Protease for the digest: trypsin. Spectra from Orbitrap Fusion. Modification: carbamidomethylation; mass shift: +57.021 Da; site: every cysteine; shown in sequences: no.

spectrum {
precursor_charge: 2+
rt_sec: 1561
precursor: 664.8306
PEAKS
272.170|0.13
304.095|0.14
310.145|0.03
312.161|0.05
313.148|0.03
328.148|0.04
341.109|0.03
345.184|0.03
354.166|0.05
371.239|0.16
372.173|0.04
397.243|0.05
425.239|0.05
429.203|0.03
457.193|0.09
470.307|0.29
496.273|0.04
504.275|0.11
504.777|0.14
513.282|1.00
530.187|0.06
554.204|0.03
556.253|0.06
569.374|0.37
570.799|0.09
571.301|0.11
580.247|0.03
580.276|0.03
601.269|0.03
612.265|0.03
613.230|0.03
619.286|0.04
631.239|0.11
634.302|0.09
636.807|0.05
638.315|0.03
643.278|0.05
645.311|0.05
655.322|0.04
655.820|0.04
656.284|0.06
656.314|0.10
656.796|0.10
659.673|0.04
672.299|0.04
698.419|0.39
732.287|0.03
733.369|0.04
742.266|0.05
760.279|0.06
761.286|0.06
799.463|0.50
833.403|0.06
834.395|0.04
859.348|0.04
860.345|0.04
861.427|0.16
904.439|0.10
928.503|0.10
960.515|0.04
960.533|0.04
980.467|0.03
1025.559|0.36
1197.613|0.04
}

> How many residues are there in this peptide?
Residues: 12.

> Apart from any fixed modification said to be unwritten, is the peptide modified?
Nope.

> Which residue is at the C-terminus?
R (arginine).

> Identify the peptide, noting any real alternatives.
MGDPETEVVVPR (confidence 0.99)

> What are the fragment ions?
y2 (272.170), y3 (371.239), y4 (470.307), y5 (569.374), y6 (698.419), y7 (799.463), y8 (928.503), y9 (1025.559), y9 2+ (513.282), y10 2+ (570.799), y11 (1197.613), b3 (304.095), b5 (530.187), b6 (631.239), b7 (760.279), b8 (859.348), y9-H2O 2+ (504.275), b6-H2O (613.230), b7-H2O (742.266), a7 (732.287), precursor-H2O 2+ (655.820), precursor-NH3 2+ (656.314), int(PET) (328.148), int(PETE) (457.193), y10 2+ isotope (571.301)

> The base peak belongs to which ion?
Ion: y9 2+. m/z: 513.282. Corresponds to the last 9 residues (PETEVVVPR), charge 2+.

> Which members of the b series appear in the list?
b3, b5, b6, b7 and b8.

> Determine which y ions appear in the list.
y2, y3, y4, y5, y6, y7, y8, y9, y10 and y11.